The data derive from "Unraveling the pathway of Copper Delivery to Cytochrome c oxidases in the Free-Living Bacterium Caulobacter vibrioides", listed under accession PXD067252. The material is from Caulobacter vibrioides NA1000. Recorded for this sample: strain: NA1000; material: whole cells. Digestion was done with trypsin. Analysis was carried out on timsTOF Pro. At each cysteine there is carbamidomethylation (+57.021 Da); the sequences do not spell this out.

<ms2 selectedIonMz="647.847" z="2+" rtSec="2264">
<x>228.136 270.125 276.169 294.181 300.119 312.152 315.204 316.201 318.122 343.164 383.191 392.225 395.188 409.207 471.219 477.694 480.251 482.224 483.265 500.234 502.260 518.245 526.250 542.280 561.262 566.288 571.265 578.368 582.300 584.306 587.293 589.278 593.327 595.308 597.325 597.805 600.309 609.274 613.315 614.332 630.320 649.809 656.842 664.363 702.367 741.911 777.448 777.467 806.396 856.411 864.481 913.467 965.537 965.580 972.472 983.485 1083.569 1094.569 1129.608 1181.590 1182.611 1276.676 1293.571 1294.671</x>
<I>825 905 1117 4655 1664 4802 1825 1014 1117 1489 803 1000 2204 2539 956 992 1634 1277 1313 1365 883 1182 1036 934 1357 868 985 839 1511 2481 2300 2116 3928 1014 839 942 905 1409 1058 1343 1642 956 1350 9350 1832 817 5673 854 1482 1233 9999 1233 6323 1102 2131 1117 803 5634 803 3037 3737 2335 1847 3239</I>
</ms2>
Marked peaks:
- y2, 294.181
- y3, 409.207
- y4, 480.251
- y5, 593.327
- y6, 664.363
- y7, 777.448
- y8, 864.481
- y9, 965.537
- y9++, 483.265
- y10, 1094.569
- y11, 1181.590
- b5, 518.245
- b7, 702.367
- y2-H2O, 276.169
- y11-H2O++, 582.300
- b3-H2O, 312.152
- b5-H2O, 500.234
- b6-H2O, 613.315
Potential peptides:
* ISETSLALADFK, probability 99%
Mods: none
Molecular formula: C58H95N13O20
Calculated monoisotopic mass: 1293.6816 Da
Matched intensity: 52%
From protein: TonB-dependent outer membrane receptor (CCNA_01034, A0A0H3C8G9)
Location: 627-638
Precursor neutral mass: 1293.679 Da
Order not shown by the fragments: F11-K12